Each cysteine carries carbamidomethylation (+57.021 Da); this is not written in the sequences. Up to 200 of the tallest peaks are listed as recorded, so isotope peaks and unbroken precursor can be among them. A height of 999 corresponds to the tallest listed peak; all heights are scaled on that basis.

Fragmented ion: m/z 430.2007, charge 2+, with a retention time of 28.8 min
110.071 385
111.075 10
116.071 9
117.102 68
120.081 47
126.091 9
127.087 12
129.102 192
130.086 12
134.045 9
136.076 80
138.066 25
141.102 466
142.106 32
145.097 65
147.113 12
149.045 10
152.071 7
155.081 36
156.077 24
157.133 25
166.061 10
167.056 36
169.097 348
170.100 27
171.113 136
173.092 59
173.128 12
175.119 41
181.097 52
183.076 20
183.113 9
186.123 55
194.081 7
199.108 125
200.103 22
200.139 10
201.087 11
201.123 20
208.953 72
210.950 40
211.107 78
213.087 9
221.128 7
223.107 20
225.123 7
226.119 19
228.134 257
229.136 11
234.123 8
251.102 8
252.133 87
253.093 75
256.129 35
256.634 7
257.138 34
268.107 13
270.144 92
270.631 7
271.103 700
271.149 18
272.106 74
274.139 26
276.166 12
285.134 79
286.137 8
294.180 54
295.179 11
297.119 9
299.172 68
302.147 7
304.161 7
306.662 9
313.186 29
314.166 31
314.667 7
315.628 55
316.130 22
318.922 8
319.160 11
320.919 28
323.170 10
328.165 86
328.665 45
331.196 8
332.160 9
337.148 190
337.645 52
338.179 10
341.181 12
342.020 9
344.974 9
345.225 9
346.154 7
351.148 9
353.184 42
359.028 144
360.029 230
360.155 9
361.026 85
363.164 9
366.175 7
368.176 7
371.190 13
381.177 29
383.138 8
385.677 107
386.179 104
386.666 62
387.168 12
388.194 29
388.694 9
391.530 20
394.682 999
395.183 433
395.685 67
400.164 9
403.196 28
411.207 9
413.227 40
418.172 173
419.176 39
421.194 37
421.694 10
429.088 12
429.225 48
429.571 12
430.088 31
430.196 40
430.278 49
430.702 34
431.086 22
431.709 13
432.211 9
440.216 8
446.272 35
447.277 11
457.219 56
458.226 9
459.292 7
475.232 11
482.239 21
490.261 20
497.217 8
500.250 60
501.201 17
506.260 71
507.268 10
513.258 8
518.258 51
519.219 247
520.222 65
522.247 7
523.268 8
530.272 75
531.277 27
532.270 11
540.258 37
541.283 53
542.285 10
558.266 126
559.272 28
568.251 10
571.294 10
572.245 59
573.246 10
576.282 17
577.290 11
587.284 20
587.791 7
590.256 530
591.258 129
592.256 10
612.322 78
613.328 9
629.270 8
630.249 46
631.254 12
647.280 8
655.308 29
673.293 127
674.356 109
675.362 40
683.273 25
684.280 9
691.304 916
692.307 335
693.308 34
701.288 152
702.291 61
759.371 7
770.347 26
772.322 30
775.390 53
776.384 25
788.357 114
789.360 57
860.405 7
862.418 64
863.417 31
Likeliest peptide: APTATFHD (0.99)
Formula: C38H54N10O13 | Mass error: -0.4 ppm | Backbone bonds with an ion: 7 of 7 | Protein match: WD repeat and FYVE domain-containing protein 2 (WDFY2, Q96P53) | Residues: 357-364 | Observed mass: 858.387 Da | Order not shown by the fragments: none
Fragment matches: H immonium = 110.07 | H immonium iso1 = 111.08 | F immonium = 120.08 | y1 = 134.05 | a2 = 141.10 | a2 iso1 = 142.11 | int TA-CO = 145.10 | int TA-H2O = 155.08 | b2 = 169.10 | b2 iso1 = 170.10 | int PT-CO = 171.11 | int TA = 173.09 | int PT-H2O = 181.10 | int PT = 199.11 | b3-H2O = 252.13 | y2-H2O = 253.09 | int TAT-H2O = 256.13 | int FH-CO = 257.14 | b3 = 270.14 | y2 = 271.10 | b3 iso1 = 271.15 | y2 iso1 = 272.11 | int TAT = 274.14 | int FH = 285.13 | int FH iso1 = 286.14 | a4 = 313.19 | b4-H2O = 323.17 | y6-H2O(2+) = 337.15 | b4 = 341.18 | y6(2+) = 346.15 | int PTAT = 371.19 | y7-H2O(2+) = 385.68 | int TFH = 386.18 | y7(2+) = 394.68 | y7(2+) iso1 = 395.18 | y7(2+) iso2 = 395.69 | y3-H2O = 400.16 | y3 = 418.17 | y3 iso1 = 419.18 | parent-H2O(2+) = 421.19 | parent-H2O(2+) iso1 = 421.69 | int ATFH = 457.22 | int ATFH iso1 = 458.23 | int PTATF = 518.26 | y4 = 519.22 | y4 iso1 = 520.22 | y5-H2O = 572.25 | y5-H2O iso1 = 573.25 | y5 = 590.26 | y5 iso1 = 591.26 | y5 iso2 = 592.26 | y6-H2O = 673.29 | y6 = 691.30 | y6 iso1 = 692.31 | y6 iso2 = 693.31 | y7-H2O = 770.35 | y7 = 788.36 | y7 iso1 = 789.36

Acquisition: The origin of the sample is Homo sapiens. Peptides were fragmented with HCD.